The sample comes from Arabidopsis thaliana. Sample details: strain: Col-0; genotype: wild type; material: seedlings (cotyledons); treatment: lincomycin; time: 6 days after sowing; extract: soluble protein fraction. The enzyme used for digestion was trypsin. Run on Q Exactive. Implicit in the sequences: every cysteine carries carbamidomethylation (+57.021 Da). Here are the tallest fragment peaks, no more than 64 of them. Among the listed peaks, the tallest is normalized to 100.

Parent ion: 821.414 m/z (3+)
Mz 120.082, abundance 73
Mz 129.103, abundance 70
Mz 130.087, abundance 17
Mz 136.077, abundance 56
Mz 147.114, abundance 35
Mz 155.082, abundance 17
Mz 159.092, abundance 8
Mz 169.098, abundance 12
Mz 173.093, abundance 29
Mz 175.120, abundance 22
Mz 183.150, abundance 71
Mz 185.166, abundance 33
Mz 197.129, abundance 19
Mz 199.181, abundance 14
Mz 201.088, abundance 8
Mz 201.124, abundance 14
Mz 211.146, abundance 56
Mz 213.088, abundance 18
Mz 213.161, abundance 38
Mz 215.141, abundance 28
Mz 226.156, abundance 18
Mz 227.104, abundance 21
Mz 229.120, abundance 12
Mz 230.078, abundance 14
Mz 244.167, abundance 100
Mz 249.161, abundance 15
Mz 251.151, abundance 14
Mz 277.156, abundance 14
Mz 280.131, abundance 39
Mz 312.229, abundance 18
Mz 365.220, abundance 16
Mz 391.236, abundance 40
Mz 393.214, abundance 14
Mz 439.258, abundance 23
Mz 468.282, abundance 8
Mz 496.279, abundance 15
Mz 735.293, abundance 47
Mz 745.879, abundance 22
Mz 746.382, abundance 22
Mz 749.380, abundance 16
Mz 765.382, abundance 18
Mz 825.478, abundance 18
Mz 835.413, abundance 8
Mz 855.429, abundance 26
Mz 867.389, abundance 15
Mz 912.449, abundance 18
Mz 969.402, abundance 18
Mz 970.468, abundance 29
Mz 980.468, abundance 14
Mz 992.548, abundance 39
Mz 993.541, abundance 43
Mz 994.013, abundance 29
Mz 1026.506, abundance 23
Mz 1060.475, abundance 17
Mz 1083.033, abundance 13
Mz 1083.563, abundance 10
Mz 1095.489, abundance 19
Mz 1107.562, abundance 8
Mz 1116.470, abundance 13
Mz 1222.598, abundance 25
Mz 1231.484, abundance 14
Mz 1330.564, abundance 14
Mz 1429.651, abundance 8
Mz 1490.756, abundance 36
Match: EAPLIDNPDFKDDPELYVFPK - 65%; or EAPLIDNPDFKDDPEIYVFPK - 30%
Precursor neutral mass: 2461.220 Da
Peaks accounted for (top candidate):
Mz 120.082, abundance 73, label immonium F
Mz 129.103, abundance 70, label y1-H2O
Mz 130.087, abundance 17, label y1-NH3
Mz 136.077, abundance 56, label immonium Y
Mz 147.114, abundance 35, label y1
Mz 155.082, abundance 17, label ?
Mz 159.092, abundance 8, label ?
Mz 169.098, abundance 12, label ?
Mz 173.093, abundance 29, label a2
Mz 175.120, abundance 22, label ?
Mz 183.150, abundance 71, label ?
Mz 185.166, abundance 33, label ?
Mz 197.129, abundance 19, label ?
Mz 199.181, abundance 14, label ?
Mz 201.088, abundance 8, label b2
Mz 201.124, abundance 14, label ?
Mz 211.146, abundance 56, label ?
Mz 213.088, abundance 18, label ?
Mz 213.161, abundance 38, label ?
Mz 215.141, abundance 28, label ?
Mz 226.156, abundance 18, label y2-H2O
Mz 227.104, abundance 21, label ?
Mz 229.120, abundance 12, label ?
Mz 230.078, abundance 14, label ?
Mz 244.167, abundance 100, label y2
Mz 249.161, abundance 15, label ?
Mz 251.151, abundance 14, label ?
Mz 277.156, abundance 14, label ?
Mz 280.131, abundance 39, label b3-H2O
Mz 312.229, abundance 18, label ?
Mz 365.220, abundance 16, label ?
Mz 391.236, abundance 40, label y3
Mz 393.214, abundance 14, label b4-H2O
Mz 439.258, abundance 23, label int(PLID)
Mz 468.282, abundance 8, label ?
Mz 496.279, abundance 15, label ?
Mz 735.293, abundance 47, label ?
Mz 745.879, abundance 22, label ?
Mz 746.382, abundance 22, label ?
Mz 749.380, abundance 16, label y12 2+
Mz 765.382, abundance 18, label ?
Mz 825.478, abundance 18, label ?
Mz 835.413, abundance 8, label ?
Mz 855.429, abundance 26, label y14 2+
Mz 867.389, abundance 15, label ?
Mz 912.449, abundance 18, label y15 2+
Mz 969.402, abundance 18, label ?
Mz 970.468, abundance 29, label ?
Mz 980.468, abundance 14, label ?
Mz 992.548, abundance 39, label y8
Mz 993.541, abundance 43, label ?
Mz 994.013, abundance 29, label ?
Mz 1026.506, abundance 23, label y17 2+
Mz 1060.475, abundance 17, label ?
Mz 1083.033, abundance 13, label ?
Mz 1083.563, abundance 10, label ?
Mz 1095.489, abundance 19, label ?
Mz 1107.562, abundance 8, label ?
Mz 1116.470, abundance 13, label ?
Mz 1222.598, abundance 25, label y10
Mz 1231.484, abundance 14, label ?
Mz 1330.564, abundance 14, label ?
Mz 1429.651, abundance 8, label ?
Mz 1490.756, abundance 36, label ?